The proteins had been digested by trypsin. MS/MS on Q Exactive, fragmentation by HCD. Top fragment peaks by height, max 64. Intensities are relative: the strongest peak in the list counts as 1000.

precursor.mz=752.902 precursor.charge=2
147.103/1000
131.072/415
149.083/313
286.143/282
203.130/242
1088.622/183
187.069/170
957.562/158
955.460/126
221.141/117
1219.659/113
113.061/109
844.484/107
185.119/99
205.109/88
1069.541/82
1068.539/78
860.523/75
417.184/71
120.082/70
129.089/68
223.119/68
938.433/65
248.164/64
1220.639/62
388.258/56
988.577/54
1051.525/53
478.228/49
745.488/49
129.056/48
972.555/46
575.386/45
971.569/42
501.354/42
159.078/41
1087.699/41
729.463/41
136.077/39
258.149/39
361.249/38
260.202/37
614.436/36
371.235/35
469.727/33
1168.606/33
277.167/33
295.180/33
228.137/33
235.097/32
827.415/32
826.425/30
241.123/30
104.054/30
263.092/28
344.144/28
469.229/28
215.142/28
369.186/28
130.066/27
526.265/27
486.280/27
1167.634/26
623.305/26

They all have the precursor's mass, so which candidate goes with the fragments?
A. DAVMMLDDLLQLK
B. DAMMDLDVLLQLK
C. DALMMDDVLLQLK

Final answer: A, DAVMMLDDLLQLK. b and y ions that find a matching peak: 10 for A, 3 for B and 3 for C.

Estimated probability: 0.99
Peak annotations: Imm-M at 104.054; a(2) at 159.078; b(2) at 187.069; a(3) at 258.149; y(2) at 260.202; b(3) at 286.143; y(3)-NH3 at 371.235; y(3) at 388.258; b(4) at 417.184; y(4) at 501.354; y(5) at 614.436; y(6) at 729.463; y(7) at 844.484; y(8) at 957.562; y(9) at 1088.622; y(10) at 1219.659